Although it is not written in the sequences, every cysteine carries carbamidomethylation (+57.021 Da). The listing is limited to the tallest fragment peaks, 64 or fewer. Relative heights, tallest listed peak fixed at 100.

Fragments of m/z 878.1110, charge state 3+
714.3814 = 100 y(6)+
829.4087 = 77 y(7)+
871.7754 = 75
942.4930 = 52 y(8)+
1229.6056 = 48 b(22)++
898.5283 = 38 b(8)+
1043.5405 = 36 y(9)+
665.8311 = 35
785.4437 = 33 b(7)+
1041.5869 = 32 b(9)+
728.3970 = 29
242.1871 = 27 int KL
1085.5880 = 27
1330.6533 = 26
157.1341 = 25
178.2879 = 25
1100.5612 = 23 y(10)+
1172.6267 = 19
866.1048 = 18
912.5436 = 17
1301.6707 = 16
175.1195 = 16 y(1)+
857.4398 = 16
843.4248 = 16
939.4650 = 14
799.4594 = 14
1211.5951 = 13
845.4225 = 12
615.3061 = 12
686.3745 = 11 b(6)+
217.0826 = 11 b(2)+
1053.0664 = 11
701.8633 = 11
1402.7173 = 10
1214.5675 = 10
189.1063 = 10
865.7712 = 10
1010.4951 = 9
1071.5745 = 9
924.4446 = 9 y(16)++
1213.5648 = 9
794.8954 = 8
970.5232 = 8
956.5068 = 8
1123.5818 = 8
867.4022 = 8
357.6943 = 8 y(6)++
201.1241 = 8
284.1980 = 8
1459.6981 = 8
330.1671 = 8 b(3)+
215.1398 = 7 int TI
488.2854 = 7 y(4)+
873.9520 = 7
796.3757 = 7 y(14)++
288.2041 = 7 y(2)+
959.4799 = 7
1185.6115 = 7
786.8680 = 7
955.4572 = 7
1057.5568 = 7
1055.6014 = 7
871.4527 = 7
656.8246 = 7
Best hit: TDLDKLVIE[Methyl]M[Oxidation]ETNGTIDPEEAIR
Estimated probability: 85%
Could also be: none of these [15%]
Mods: methylation on E9 and oxidation on M10
Elemental formula: C111H186N28O43S
Mass error: +6.2 ppm
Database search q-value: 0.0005
Source protein: DNA-directed RNA polymerase subunit alpha (rpoA, P0A7Z6)
Residues: 196-218
Protein's organism: Escherichia coli
Measured neutral mass: 2631.311 Da

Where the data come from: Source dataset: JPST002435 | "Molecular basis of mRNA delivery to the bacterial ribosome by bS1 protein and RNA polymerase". The sample material stems from Escherichia coli. The sample: fraction: peptide SEC fraction 6. Proteolysis: trypsin. Precursors were fragmented using HCD; instrument: Orbitrap Fusion Lumos.